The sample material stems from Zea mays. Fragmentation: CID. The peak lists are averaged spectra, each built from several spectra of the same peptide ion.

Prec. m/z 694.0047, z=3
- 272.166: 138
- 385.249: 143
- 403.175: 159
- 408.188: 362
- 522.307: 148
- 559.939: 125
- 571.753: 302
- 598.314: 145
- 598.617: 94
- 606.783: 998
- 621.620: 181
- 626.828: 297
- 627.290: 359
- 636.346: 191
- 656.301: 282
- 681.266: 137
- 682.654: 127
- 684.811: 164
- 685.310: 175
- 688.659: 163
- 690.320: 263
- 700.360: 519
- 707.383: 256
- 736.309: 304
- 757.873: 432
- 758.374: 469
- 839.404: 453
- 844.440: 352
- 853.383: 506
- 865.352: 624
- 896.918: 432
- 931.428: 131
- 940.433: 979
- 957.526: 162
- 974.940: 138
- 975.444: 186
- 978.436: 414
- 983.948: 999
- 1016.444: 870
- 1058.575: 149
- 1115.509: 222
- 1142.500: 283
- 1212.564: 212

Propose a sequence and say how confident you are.
LSSDYDFGHTLHANHLPR
Confidence: confident

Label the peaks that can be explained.
y(2) at 272.166, y(3) at 385.249, b(4) at 403.175, y(4) at 522.307, y(10)^2+ at 598.314, y(11)^2+ at 626.828, y(16)^3+ at 627.290, y(5) at 636.346, y(17)^3+ at 656.301, b(6) at 681.266, y(12)^2+ at 700.360, y(6) at 707.383, y(13)^2+ at 757.873, y(13)^2+ M+1 at 758.374, y(14)^2+ at 839.404, y(7) at 844.440, y(15)^2+ at 896.918, y(16)-H2O^2+ at 931.428, y(16)^2+ at 940.433, y(8) at 957.526, y(17)-H2O^2+ at 974.940, y(17)-NH3^2+ at 975.444, y(17)^2+ at 983.948, y(9) at 1058.575